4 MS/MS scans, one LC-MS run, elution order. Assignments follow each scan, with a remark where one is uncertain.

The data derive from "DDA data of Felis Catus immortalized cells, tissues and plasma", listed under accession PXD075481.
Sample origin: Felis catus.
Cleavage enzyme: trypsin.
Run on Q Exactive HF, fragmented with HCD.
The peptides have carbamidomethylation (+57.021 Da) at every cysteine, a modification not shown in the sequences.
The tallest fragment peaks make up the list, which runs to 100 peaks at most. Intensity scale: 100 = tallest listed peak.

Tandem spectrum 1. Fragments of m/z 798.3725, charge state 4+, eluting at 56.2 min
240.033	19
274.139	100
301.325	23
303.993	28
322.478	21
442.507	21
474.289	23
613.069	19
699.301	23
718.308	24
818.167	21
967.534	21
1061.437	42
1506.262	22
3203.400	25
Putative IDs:
1) DGSSKDQVEDLALNESGEEPQRPAHPEPGT with an M+1 precursor (confidence 0.55)
Fragment assignments: y3+ 274.139, b7+ 718.308, b10+ 1061.437

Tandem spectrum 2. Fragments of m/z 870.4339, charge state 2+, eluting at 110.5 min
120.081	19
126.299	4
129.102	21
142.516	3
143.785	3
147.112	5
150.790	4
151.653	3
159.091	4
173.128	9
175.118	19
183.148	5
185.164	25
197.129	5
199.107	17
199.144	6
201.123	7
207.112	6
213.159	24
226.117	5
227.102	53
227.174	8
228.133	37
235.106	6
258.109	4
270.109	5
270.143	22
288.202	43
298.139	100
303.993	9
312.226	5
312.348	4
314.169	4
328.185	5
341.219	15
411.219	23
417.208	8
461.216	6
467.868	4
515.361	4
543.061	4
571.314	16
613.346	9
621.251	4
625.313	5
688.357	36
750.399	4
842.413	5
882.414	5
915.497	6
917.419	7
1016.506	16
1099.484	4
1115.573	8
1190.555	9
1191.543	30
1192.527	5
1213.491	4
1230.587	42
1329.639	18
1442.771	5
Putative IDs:
1) [Delta:H(2)C(2)]-EAALVDVVNDGVEDLR (confidence 0.90)
Fragment assignments: y1+ 175.118, int. LV-CO 185.164, a2+ 199.107, int. VV 199.144, int. LV 213.159, b2+ 227.102, a3+ 270.143, y2+ 288.202, b3+ 298.139, int. VDV 314.169, int. LVD 328.185, b4+ 411.219, b6+ 625.313, y6+ 688.357, y8+ 917.419, y9+ 1016.506, y10+ 1115.573, y11+ 1230.587, y12+ 1329.639, y13+ 1442.771

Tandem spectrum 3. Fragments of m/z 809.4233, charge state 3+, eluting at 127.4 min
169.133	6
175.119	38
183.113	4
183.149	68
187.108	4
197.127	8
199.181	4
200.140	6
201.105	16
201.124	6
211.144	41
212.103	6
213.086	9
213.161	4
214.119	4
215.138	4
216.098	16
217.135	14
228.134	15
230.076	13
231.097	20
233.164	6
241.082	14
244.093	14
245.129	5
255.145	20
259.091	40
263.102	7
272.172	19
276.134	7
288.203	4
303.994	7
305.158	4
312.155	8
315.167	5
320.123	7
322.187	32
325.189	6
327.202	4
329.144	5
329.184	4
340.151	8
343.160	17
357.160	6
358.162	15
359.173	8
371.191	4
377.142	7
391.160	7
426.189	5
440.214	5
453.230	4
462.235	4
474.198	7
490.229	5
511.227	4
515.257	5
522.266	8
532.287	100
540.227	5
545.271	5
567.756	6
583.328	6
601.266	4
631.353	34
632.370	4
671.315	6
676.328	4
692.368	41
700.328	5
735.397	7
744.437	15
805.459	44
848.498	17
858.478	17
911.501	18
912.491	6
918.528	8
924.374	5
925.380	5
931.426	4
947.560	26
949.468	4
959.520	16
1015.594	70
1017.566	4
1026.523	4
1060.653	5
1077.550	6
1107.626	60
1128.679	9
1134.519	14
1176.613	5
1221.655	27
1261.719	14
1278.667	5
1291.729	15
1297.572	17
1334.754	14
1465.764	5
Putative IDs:
1) EEVIFDNLMLNPVSQLSHAIR with an M+1 precursor (confidence 0.75)
2) EEVIFDN[Deamidated]LMLNPVSQLSHAIR (confidence 0.10)
Either deamidation, or the instrument picked a heavier isotope.
Fragment assignments (top candidate): y1+ 175.119, a2+ 231.097, b2-H2O+ 241.082, b2+ 259.091, y2+ 288.203, int. VSQ 315.167, int. HAI 322.187, int. LNP 325.189, int. SQL 329.184, b3-H2O+ 340.151, int. DNL 343.160, b3+ 358.162, int. NLM 359.173, int. FDN 377.142, b4-H2O+ 453.230, int. DNLM 474.198, int. IFDN 490.229, y5+ 583.328, y8+ 911.501, y10+ 1107.626, y11+ 1221.655, y12+ 1334.754

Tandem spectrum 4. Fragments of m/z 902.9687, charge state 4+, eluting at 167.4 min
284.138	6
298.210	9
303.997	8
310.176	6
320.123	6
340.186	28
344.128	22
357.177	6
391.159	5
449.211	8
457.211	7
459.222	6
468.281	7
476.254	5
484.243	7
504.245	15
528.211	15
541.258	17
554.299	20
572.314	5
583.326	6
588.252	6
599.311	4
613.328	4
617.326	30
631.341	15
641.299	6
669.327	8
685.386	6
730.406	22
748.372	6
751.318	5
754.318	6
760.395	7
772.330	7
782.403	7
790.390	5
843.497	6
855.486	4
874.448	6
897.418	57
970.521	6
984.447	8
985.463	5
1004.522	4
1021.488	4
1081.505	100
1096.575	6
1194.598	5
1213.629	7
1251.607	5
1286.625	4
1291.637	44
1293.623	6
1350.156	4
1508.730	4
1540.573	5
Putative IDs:
1) LIFGDALLMEPLEKYPLESGVPLPSPMDLMYK with an M+2 precursor (confidence 0.90)
Fragment assignments: int. ALL 298.210, y2+ 310.176, int. FGD 320.123, int. EPL 340.186, int. PMD 344.128, int. GDAL 357.177, int. FGDA 391.159, y7++ 449.211, int. PMDL 457.211, int. PLEK 468.281, int. PSPMD 528.211, y9++ 541.258, y4+ 554.299, int. PMDLM 588.252, b6-H2O+ 599.311, b6+ 617.326, int. PLEKY 631.341, int. PSPMDL 641.299, y5+ 669.327, b7+ 730.406, int. PMDLMY 751.318, b8+ 843.497, y7+ 897.418, y8+ 984.447, y9+ 1081.505, y10+ 1194.598, y11+ 1291.637